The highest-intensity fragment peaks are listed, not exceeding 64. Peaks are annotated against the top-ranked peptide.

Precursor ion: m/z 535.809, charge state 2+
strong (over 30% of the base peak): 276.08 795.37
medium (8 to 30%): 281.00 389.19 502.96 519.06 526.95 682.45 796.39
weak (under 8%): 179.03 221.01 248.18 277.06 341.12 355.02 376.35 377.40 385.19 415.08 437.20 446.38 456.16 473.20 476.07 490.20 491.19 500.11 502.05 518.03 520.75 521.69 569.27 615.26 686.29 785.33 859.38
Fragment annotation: {"795.37": "b5", "276.08": "y2", "796.39": "b5 M+1", "682.45": "b4", "526.95": "parent-H2O(2+)", "389.19": "y3", "179.03": "y1"}
Sequence: [TMT6plex]-EPIILPC[Carbamidomethyl] (confidence 95%)
Chemical formula: C46[13C]4H84N9[15N]O13S
Calculated mass: 1069.6045 Da
Matched intensity: 66%
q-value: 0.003
Peptide ends: one end was not made by the enzyme

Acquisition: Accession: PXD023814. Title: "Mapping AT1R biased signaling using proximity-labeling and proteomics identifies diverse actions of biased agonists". In terms of species, the sample is from Homo sapiens. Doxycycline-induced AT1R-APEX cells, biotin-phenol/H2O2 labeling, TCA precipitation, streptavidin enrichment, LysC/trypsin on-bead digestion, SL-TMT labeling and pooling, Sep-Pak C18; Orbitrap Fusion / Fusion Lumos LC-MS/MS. Protein cleavage by trypsin. Fragmentation was carried out by CID. MS2 resolution: low (0.5 m/z tolerance).